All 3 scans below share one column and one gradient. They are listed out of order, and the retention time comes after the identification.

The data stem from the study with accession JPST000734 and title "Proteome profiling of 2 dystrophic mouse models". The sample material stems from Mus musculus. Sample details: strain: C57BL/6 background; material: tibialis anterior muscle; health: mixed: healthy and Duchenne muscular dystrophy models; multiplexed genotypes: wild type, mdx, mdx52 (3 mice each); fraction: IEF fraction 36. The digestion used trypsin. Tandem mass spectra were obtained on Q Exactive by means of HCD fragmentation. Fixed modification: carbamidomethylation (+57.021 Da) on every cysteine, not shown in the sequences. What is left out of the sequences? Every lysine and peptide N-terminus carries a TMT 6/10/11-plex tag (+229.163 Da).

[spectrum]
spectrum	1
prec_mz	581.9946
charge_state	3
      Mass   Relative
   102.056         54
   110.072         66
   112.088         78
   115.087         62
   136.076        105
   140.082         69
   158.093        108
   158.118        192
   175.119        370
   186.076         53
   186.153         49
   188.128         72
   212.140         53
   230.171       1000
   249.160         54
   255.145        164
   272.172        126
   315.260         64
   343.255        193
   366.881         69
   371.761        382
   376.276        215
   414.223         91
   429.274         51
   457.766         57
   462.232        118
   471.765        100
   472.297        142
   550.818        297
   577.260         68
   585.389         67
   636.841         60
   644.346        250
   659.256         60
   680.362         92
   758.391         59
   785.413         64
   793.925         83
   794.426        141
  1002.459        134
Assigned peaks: y1 = 175.119 | y2 = 272.172 | y4^2 = 371.761 | y5^2 = 429.274 | y7^2 = 550.818 | y9^2 = 636.841 | b1 = 343.255 | b2 = 472.297 | b4 = 644.346 | b5 = 758.391 | b7 = 1002.459 | b8^2 = 680.362 | y1-NH3 = 158.093 | y2-NH3 = 255.145 | a1 = 315.260 | immonium E = 102.056 | immonium R-NH3 = 112.088 | intact tag = 230.171
Call: IEGDNEN[Deamidated]KLPR
Reliability: 99%
RT (min): 29.2

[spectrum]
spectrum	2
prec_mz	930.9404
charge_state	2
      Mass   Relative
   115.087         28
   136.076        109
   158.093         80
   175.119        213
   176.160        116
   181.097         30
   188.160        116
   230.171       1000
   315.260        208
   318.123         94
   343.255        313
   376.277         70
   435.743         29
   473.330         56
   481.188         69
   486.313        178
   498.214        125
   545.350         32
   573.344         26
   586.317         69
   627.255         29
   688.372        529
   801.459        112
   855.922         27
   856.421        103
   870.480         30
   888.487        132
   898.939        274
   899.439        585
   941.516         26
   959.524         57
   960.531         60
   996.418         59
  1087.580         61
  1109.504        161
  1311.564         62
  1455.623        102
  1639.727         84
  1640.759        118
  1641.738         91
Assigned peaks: y1 = 175.119 | y3 = 498.214 | y4 = 627.255 | b1 = 343.255 | b2 = 486.313 | b3 = 573.344 | b4 = 688.372 | b5 = 801.459 | b6 = 888.487 | b7 = 959.524 | b8 = 1087.580 | y1-NH3 = 158.093 | y2-NH3 = 318.123 | y3-NH3 = 481.188 | y8-CH4SO = 996.418 | y9-CH4SO = 1109.504 | y11-CH4SO = 1311.564 | b6-H2O = 870.480 | b7-H2O = 941.516 | a1 = 315.260 | a3 = 545.350 | precursor-CH4SO^2 = 898.939 | immonium Y = 136.076 | intact tag = 230.171 | precursor-CH4SO^2 M+1 = 899.439 | b7 M+1 = 960.531
Call: LE[Methyl]SDISAQM[Oxidation]EYCR
Reliability: 90%
RT (min): 40.5

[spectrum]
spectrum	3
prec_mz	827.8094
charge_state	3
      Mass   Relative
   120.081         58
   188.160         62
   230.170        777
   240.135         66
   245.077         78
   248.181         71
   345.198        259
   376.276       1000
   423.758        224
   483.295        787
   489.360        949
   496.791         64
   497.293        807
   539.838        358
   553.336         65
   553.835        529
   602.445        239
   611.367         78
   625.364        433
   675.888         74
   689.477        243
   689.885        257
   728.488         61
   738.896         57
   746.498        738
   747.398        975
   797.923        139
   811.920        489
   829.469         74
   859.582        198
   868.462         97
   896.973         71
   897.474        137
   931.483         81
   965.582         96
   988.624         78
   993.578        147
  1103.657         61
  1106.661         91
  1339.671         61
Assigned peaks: y1 = 376.276 | y2 = 489.360 | y3 = 602.445 | y4 = 689.477 | y5 = 746.498 | y6 = 859.582 | y7 = 988.624 | y8 = 1103.657 | b1 = 345.198 | b4^2 = 423.758 | b5 = 993.578 | b5^2 = 497.293 | b6 = 1106.661 | b6^2 = 553.835 | b7^2 = 625.364 | b8^2 = 689.885 | b9^2 = 747.398 | b10^2 = 811.920 | b11^2 = 868.462 | b12^2 = 896.973 | y5-H2O = 728.488 | b13-H2O^2 = 931.483 | a5 = 965.582 | int ED = 245.077 | immonium F = 120.081 | intact tag = 230.170 | b12^2 M+1 = 897.474
Call: DKSGFIE[Methyl]EDELGSILK
Reliability: 85%
Other candidates: other (15%)
RT (min): 54.6